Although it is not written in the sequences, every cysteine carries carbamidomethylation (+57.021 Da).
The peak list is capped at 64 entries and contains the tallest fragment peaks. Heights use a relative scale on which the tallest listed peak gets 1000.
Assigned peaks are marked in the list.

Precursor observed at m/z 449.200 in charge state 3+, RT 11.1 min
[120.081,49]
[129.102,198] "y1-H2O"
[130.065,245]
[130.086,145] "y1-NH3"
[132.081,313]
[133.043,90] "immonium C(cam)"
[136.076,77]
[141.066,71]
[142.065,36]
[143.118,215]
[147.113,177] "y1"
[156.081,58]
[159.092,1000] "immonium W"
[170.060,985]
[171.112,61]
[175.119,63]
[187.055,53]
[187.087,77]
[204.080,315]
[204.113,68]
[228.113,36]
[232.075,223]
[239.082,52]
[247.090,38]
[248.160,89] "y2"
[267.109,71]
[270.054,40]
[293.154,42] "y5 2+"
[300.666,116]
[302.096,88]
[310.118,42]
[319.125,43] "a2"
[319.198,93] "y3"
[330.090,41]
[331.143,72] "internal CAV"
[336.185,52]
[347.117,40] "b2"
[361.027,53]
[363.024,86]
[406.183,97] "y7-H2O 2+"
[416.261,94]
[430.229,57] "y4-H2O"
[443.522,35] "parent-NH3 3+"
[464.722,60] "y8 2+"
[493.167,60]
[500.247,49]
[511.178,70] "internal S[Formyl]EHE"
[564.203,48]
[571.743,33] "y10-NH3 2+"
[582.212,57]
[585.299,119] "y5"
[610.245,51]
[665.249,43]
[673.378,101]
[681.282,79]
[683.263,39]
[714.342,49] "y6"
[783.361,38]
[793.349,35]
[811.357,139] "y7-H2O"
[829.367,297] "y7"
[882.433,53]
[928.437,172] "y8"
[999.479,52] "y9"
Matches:
#1 WCAVS[Formyl]EHEATK (0.90)
PTMs: formylation on S5
Calculated monoisotopic mass: 1344.5769 Da
Intensity explained: 42%
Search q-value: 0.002

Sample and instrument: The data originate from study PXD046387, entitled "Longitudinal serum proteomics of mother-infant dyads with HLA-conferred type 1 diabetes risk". The biological material was derived from Homo sapiens. The sample: material: serum; clinical group: HLA-conferred type 1 diabetes risk; time: time of delivery. Digested with trypsin. Fragment spectra were generated by HCD and measured on Q Exactive HF.